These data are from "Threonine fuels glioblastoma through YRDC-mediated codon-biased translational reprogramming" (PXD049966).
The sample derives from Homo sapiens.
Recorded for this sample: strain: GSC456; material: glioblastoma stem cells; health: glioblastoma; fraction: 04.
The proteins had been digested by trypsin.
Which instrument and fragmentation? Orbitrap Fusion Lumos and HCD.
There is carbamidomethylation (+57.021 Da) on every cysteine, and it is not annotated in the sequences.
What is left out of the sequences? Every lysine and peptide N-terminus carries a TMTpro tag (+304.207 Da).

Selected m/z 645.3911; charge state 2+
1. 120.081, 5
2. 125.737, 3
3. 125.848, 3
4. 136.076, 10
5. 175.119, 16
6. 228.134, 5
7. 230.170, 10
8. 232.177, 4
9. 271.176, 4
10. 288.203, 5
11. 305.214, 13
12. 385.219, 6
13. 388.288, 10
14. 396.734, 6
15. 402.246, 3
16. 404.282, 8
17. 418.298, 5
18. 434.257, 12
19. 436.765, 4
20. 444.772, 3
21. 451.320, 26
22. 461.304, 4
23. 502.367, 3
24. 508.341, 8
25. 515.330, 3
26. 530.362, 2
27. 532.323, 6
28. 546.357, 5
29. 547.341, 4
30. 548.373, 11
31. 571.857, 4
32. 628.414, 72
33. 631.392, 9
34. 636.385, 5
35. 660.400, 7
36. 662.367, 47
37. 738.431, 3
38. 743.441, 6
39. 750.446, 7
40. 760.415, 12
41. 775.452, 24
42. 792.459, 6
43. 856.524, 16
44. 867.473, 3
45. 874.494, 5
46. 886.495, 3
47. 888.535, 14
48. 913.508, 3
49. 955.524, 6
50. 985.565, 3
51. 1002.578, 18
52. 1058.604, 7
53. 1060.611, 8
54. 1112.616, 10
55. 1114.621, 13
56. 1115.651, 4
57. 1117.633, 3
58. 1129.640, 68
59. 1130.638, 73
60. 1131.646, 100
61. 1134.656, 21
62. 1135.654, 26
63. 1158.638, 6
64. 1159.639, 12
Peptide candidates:
#1 EIDLLNIR, secure, 99%
Mods: only the fixed ones
Formula: C51[13C]7H101N13[15N]2O17
Theoretical neutral mass: 1288.7675 Da
Bond coverage: 7 of 7
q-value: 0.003
Source protein: Annexin A6 (ANXA6, P08133)
Position in protein: 631-638
Taxon: Homo sapiens
Cleavage: one end was not made by the enzyme
Order taken from the database: none
Fragment annotation:
m/z 175.12: y1
m/z 271.18: y2-NH3
m/z 288.20: y2
m/z 305.21: intact tag
m/z 385.22: y3-NH3
m/z 402.25: y3
m/z 434.26: b1
m/z 515.33: y4
m/z 547.34: b2
m/z 628.41: y5
m/z 636.39: precursor-H2O++
m/z 662.37: b3
m/z 743.44: y6
m/z 775.45: b4
m/z 856.52: y7
m/z 888.54: b5
m/z 1002.58: b6